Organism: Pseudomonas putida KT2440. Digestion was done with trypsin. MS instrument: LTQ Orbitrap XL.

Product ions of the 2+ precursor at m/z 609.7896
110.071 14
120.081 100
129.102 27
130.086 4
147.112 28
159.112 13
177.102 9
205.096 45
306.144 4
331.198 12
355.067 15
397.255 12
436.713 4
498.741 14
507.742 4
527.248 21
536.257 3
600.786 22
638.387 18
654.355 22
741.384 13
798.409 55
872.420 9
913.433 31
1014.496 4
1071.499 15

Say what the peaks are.
110.071 H immonium; 120.081 F immonium; 129.102 y1-H2O; 130.086 y1-NH3; 147.112 y1; 177.102 a2; 205.096 b2; 306.144 b3; 397.255 y3; 498.741 y10-H2O 2+; 507.742 y10 2+; 527.248 y11-H2O 2+; 536.257 y11 2+; 600.786 precursor-H2O 2+; 654.355 y6; 741.384 y7; 798.409 y8; 913.433 y9; 1071.499 y11

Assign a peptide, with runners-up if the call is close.
1. FGTDGSGAEHLK | very strong, 99%

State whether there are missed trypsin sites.
Missed cleavages: none.

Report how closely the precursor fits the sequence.
Calculated m/z 609.7911 implies an error of -2.5 ppm.

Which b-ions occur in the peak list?
b2 and b3.

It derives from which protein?
Beta-ketoacyl-acyl-carrier-protein synthase I (PP_4379, Q88ES4), residues 181 to 192.